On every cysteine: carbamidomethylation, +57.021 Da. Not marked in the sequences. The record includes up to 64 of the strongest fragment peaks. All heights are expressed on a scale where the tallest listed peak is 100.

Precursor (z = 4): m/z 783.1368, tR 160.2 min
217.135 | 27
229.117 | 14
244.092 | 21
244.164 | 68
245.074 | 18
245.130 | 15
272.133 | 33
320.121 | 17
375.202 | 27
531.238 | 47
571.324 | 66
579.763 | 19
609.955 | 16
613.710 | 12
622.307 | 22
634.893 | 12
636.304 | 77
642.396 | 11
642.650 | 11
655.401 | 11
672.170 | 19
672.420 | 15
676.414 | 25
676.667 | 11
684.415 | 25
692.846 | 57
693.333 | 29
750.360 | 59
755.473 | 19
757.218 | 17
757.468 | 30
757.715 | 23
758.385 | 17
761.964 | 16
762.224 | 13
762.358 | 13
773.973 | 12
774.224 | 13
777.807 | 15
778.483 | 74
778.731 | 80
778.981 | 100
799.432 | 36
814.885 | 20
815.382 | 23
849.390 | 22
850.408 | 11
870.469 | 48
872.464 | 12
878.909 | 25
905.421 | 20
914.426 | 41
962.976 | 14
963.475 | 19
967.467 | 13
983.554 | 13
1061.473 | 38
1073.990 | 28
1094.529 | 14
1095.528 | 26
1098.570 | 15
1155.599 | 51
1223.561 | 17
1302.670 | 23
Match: RN[+0.9840]GAAGPHSPDPLLDEQAFGDLADLPVMPK (confidence 95%)
PTMs: deamidation on N2; Chemical formula: C137H213N37O45S; Bonds covered: 20 of 29; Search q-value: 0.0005; Protein: CDC42 effector protein 4 (CDC42EP4, F7F354); Residues: 166-195; Species: Macaca mulatta; Precursor neutral mass: 3128.518 Da
Marked peaks: 244.164 y2; 375.202 y3; 571.324 y5; 799.432 y7; 870.469 y8; 983.554 y9; 1098.570 y10; 1155.599 y11; 1302.670 y12; 272.133 b2; 762.358 b8; 849.390 b9; 1061.473 b11; 531.238 b11(2+); 579.763 b12(2+); 636.304 b13(2+); 692.846 b14(2+); 750.360 b15(2+); 814.885 b16(2+); 878.909 b17(2+); 914.426 b18(2+); 609.955 b18(3+); 1073.990 b21(2+); 1223.561 b24(2+); 905.421 b18-H2O(2+); 229.117 int(LD); 244.092 int(N[+0.9840]GA); 245.074 int(DE); 320.121 int(FGD); 815.382 b16(2+) isotope

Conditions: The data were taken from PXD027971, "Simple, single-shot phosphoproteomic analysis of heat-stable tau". Species in the dataset: Macaca mulatta and Rattus norvegicus. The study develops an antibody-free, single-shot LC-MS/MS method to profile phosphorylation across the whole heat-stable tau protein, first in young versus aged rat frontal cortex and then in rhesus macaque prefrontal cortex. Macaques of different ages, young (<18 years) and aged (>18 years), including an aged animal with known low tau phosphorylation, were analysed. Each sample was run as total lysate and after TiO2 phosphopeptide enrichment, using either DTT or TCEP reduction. The sample: material: dorsolateral prefrontal cortex; time: 28.6 years of age; age group: aged; extract: heat-stable fraction, total lysate (unenriched). The proteins underwent trypsin digestion. Spectrometer: Q Exactive.